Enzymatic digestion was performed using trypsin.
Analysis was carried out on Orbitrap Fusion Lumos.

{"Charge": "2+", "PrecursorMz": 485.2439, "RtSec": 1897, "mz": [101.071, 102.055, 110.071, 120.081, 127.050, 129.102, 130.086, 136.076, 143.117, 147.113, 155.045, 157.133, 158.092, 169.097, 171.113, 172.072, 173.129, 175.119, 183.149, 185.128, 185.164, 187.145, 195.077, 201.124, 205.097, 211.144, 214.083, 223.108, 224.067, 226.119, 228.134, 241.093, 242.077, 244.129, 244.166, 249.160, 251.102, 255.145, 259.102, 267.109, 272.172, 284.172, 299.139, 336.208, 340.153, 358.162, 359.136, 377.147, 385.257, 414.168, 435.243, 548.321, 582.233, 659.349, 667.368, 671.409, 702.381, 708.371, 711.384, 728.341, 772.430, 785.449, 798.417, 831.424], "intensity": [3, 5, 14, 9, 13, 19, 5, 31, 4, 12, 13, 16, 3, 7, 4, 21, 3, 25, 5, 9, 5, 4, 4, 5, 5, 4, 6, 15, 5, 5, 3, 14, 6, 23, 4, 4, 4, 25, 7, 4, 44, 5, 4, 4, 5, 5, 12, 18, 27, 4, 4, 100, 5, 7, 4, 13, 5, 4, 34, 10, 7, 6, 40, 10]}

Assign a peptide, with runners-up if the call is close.
GNSYYIPR
How sure: 99%
Other contenders: nothing close

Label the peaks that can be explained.
548.321 [y4] | 272.172 [y2] | 798.417 [y6] | 711.384 [y5] | 136.076 [imm Y] | 385.257 [y3] | 255.145 [y2-NH3] | 175.119 [y1] | 172.072 [b2] | 223.108 [internal SY-CO] | 241.093 [b3-H2O] | 155.045 [b2-NH3] | 259.102 [b3] | 242.077 [b3-NH3] | 183.149 [internal IP-CO] | 251.102 [internal SY] | 211.144 [internal IP] | 414.168 [internal SYY] | 158.092 [y1-NH3]

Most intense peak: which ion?
m/z: 548.321 | Ion: y4 | Description: the last 4 residues (YIPR), charge 1+

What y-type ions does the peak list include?
y1, y2, y3, y4, y5 and y6.

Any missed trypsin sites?
No missed cleavages.